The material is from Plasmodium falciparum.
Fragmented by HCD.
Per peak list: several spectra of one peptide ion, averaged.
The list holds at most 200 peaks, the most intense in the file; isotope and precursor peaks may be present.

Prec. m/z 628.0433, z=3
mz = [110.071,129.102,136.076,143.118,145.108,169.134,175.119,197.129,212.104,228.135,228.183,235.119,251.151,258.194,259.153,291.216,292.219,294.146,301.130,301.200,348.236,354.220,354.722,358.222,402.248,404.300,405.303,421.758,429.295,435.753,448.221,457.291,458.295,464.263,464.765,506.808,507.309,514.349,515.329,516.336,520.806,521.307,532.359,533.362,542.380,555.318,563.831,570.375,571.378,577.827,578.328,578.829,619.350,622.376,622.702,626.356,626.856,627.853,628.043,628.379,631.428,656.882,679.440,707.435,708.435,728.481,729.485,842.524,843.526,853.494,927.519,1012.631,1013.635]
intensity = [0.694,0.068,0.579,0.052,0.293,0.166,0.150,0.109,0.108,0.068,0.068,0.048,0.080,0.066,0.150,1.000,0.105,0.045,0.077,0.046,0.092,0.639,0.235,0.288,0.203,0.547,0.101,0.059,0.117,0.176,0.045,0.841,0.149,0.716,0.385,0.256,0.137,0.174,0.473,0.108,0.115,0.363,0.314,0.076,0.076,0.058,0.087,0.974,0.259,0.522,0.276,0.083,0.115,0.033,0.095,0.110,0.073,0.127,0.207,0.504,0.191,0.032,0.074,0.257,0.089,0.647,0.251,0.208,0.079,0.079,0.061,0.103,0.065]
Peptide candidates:
  (+144.10)-NVVIHYGINPVQLK(+144.10) - 0.99
Modified residues: an iTRAQ 4-plex tag on the N-terminus and an iTRAQ 4-plex tag on K14; Chemical formula: C82[13C]6H144N22[15N]2O21; Theoretical neutral mass: 1881.1080 Da; Matched intensity: 83%; Backbone bonds with an ion: 13 of 13; Residues whose order the peaks leave open: none
Interpreted peaks: y1 291.216 | y2 404.300 | y3 532.359 | y4 631.428 | y5 728.481 | y6 842.524 | y8 1012.631 | y10++ 656.882 | b1 259.153 | b2 358.222 | b3 457.291 | b4 570.375 | b5 707.435 | b5++ 354.220 | b6++ 435.753 | b7 927.519 | b7++ 464.263 | b8++ 520.806 | b9++ 577.827 | b10++ 626.356 | y3-H2O 514.349 | y3-NH3 515.329 | a3 429.295 | a4 542.380 | a5 679.440 | p-NH3+++ 622.376 | p+++ 628.043 | internal PV-CO 169.134 | internal PV 197.129 | internal NP 212.104 | internal IN 228.135 | internal IH 251.151 | internal HY 301.130 | internal YGIN 448.221 | imm(H) 110.071 | imm(Y) 136.076 | cleaved tag 145.108 | y1 isotope 292.219 | b5++ isotope 354.722 | y2 isotope 405.303 | b3 isotope 458.295 | b7++ isotope 464.765 | y3-NH3 isotope 516.336 | y3 isotope 533.362 | b4 isotope 571.378 | b9++ isotope 578.328 | b9++ 2nd isotope 578.829 | b10++ isotope 626.856 | b5 isotope 708.435 | y5 isotope 729.485 | y6 isotope 843.526 | y8 isotope 1013.635